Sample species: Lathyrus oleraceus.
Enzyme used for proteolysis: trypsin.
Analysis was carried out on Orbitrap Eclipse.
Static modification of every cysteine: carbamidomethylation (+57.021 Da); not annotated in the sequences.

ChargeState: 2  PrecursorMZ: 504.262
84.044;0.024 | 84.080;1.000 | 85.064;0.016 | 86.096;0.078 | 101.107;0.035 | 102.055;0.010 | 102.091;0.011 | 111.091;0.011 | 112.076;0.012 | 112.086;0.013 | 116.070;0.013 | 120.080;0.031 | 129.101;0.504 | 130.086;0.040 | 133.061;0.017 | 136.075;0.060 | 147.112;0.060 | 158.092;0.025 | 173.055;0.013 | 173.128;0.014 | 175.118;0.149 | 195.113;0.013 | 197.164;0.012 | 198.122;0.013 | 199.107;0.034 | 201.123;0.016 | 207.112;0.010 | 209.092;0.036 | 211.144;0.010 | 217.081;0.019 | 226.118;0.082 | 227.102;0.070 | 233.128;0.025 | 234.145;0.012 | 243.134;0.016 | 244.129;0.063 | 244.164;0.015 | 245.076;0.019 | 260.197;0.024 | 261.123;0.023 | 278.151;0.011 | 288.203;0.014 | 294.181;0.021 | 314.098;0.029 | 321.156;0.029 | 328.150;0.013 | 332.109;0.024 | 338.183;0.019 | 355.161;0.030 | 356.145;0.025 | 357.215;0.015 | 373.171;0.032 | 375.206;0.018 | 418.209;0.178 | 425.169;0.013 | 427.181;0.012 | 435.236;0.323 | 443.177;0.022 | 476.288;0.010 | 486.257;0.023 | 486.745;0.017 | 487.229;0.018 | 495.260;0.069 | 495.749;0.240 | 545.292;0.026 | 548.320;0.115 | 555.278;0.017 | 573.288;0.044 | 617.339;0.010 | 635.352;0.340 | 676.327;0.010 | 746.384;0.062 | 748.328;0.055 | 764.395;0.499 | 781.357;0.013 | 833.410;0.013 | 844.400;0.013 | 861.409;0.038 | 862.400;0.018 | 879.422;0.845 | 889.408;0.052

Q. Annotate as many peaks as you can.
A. 175.118: y1 +R, 338.183: y2 +Y, 435.236: y3 +P, 548.320: y4 +L, 635.352: y5 +S, 764.395: y6 +E, 879.422: y7 +D, 244.129: b2 +KD, 373.171: b3 +E, 573.288: b5 +SL, 833.410: b7 +PY, 158.092: y1-NH3, 321.156: y2-NH3, 418.209: y3-NH3, 617.339: y5-H2O, 746.384: y6-H2O, 861.409: y7-H2O, 862.400: y7-NH3, 226.118: b2-H2O, 227.102: b2-NH3, 355.161: b3-H2O, 356.145: b3-NH3, 443.177: b4-NH3, 555.278: b5-H2O, 101.107: a1, 545.292: a5, 495.260: p-H2O++, 495.749: p-NH3++, 173.128: internal SL-CO, 201.123: internal SL, 211.144: internal LP, 217.081: internal ES, 233.128: internal PY-CO, 245.076: internal DE, 261.123: internal PY, 314.098: internal DES-H2O, 332.109: internal DES, 84.044: E-H2O immonium, 84.080: K-NH3 immonium, 86.096: L/I immonium, 102.055: E immonium, 112.086: R-NH3 immonium, 136.075: Y immonium

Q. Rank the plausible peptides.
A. KDESLPYR
ID confidence: very high
Could also be: none found

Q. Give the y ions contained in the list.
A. y1, y2, y3, y4, y5, y6 and y7.

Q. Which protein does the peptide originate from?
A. Protein PLASTID TRANSCRIPTIONALLY ACTIVE 7 (KIW84_052356, A0A9D5AF15, Pisum sativum), residues 57 to 64.

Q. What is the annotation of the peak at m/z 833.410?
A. The signal at m/z 833.410 corresponds to b7, namely the first 7 residues (KDESLPY), charge 1+.

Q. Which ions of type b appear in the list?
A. b2, b3, b5 and b7.